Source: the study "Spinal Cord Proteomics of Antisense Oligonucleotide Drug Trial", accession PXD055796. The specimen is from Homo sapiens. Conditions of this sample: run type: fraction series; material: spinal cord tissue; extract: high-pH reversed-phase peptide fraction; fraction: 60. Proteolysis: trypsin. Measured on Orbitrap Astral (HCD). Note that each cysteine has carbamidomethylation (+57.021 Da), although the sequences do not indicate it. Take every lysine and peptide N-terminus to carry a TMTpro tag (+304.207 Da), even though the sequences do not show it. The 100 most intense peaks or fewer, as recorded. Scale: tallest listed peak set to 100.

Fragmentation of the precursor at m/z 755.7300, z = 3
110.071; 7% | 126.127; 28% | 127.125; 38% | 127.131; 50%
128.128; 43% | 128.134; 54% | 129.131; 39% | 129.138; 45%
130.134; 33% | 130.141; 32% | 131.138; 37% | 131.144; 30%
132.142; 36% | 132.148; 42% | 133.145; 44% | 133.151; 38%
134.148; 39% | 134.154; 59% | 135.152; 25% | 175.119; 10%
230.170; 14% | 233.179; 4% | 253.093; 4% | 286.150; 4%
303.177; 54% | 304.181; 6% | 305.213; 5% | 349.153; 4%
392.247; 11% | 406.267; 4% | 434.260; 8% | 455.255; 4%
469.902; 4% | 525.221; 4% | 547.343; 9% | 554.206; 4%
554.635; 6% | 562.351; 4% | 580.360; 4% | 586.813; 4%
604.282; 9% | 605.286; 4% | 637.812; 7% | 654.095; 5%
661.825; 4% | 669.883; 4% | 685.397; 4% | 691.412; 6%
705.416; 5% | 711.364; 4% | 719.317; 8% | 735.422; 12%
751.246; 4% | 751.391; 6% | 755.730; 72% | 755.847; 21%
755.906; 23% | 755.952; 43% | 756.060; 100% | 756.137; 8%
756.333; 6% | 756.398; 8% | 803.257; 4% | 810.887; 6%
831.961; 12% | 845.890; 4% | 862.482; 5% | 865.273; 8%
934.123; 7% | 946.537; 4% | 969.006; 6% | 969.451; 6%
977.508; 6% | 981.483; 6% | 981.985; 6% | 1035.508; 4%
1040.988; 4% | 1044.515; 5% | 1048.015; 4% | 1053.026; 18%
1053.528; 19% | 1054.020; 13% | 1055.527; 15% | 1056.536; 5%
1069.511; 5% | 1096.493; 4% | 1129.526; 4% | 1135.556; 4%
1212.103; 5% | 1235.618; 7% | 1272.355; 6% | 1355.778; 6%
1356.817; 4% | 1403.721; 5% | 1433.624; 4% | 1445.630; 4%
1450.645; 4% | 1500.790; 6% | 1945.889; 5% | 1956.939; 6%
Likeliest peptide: EILSDDKHDWDQR (confidence 99%)
Modified residues: only the fixed ones; Theoretical neutral mass: 2264.1683 Da; Backbone bonds with an ion: 9 of 12; Protein: CLIP-associating protein 2 (CLASP2, O75122); Protein positions: 97-109; Protein's organism: Homo sapiens; Neutral mass: 2264.168 Da; Residues the ladder does not order: L3-D5, W10-D11
Labelled peaks: {"755.73": "precursor 3+", "134.15": "tag reporter", "128.13": "tag reporter", "303.18": "y2", "127.13": "tag reporter", "129.14": "tag reporter", "133.15": "tag reporter", "128.13": "tag reporter", "132.15": "tag reporter", "134.15": "tag reporter", "129.13": "tag reporter", "127.13": "tag reporter", "133.15": "tag reporter", "131.14": "tag reporter", "132.14": "tag reporter", "130.13": "tag reporter", "130.14": "tag reporter", "131.14": "tag reporter", "126.13": "tag reporter", "135.15": "tag reporter", "175.12": "y1", "547.34": "b2", "604.28": "y4", "434.26": "b1", "719.32": "y5", "110.07": "Imm-H", "977.51": "b6", "304.18": "y2 M+1", "862.48": "b5", "705.42": "b7 2+", "1403.72": "y8", "305.21": "intact tag", "406.27": "a1", "286.15": "y2-NH3", "685.40": "int(DKH)", "605.29": "y4 M+1"}